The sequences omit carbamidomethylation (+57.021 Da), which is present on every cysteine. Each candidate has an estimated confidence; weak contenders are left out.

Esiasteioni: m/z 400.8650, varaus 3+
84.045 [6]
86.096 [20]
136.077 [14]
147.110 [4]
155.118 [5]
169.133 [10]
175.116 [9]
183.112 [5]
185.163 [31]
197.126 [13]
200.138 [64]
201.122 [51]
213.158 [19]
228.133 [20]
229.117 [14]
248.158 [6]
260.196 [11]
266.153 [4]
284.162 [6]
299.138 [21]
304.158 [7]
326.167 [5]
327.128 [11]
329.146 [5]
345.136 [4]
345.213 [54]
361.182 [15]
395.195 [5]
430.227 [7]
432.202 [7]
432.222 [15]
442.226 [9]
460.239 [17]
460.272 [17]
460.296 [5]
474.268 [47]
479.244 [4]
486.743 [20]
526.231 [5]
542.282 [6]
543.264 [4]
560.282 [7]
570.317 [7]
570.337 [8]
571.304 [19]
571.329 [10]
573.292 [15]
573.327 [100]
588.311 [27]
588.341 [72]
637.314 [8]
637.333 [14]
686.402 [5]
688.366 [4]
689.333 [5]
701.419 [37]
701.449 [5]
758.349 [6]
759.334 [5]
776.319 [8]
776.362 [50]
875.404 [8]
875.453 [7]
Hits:
- DLPVSEQQER | almost certain
Molecular formula: C49H81N15O20
Intensity explained: 23%
Cleavages seen: 8 of 9
Species: Homo sapiens
Measured neutral mass: 1199.573 Da
Residues the ladder does not order: D1-L2
Annotation: 175.12 -> y1, 304.16 -> y2, 432.22 -> y3, 560.28 -> y4, 689.33 -> y5, 776.36 -> y6, 486.74 -> y8++, 229.12 -> b2, 326.17 -> b3, 758.35 -> y6-H2O, 759.33 -> y6-NH3, 201.12 -> a2, 395.20 -> precursor-NH3+++, 266.15 -> int(PVS-H2O), 284.16 -> int(PVS), 84.05 -> imm. E-H2O, 86.10 -> imm. L/I

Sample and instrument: The sample analysed here came from Homo sapiens. Sample details: material: induced pluripotent stem cells; strain: 32R1-P32. Enzyme: trypsin. The measurements were made on TripleTOF 5600.